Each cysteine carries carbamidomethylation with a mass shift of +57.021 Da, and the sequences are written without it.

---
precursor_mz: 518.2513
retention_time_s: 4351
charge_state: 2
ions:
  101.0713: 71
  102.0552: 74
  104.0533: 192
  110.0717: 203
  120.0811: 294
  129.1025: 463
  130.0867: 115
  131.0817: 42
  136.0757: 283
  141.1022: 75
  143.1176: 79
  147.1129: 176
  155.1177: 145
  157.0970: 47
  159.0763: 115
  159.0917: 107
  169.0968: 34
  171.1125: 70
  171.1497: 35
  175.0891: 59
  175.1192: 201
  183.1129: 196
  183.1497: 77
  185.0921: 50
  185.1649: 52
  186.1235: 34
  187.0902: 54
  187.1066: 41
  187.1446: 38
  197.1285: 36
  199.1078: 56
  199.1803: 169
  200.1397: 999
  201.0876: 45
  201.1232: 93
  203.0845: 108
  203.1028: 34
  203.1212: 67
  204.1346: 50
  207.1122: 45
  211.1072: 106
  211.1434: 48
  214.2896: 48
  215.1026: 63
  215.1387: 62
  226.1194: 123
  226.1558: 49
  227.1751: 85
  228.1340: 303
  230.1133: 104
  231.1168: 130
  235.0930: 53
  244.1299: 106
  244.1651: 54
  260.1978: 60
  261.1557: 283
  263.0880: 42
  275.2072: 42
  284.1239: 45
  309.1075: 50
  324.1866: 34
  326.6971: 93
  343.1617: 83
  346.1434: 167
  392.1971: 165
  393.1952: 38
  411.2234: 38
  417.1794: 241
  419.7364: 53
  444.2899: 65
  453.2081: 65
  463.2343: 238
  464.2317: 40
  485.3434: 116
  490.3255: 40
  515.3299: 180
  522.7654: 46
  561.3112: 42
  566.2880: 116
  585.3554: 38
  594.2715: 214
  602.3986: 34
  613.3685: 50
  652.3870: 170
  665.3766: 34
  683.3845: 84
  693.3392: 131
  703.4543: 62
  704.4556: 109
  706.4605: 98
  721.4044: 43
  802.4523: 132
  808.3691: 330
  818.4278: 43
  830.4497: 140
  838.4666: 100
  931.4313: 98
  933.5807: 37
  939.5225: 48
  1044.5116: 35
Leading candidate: NLDVMAMNK
Posterior probability: 99%
Mods: none
Monoisotopic mass: 1034.4889 Da
Backbone bonds with an ion: 7 of 8
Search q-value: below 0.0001
Source protein: Beta-hexosaminidase (DPMN_038219, A0A9D4MGN2)
Location: 223-231
Neutral mass: 1034.488 Da
Labelled peaks: 104.05 -> imm M; 129.10 -> y(1)-H2O; 130.09 -> y(1)-NH3; 147.11 -> y(1); 200.14 -> a(2); 211.11 -> b(2)-NH3; 228.13 -> b(2); 244.13 -> y(2)-NH3; 261.16 -> y(2); 343.16 -> b(3); 346.14 -> internal DVM; 392.20 -> y(3); 417.18 -> internal DVMA; 463.23 -> y(4); 594.27 -> y(5); 693.34 -> y(6); 808.37 -> y(7)

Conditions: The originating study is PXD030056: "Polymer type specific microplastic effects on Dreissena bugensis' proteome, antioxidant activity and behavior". The material is from Dreissena rostriformis bugensis. Sample details: material: digestive gland. Proteins were cut into peptides with trypsin. Tandem mass spectra were obtained on Q Exactive HF-X.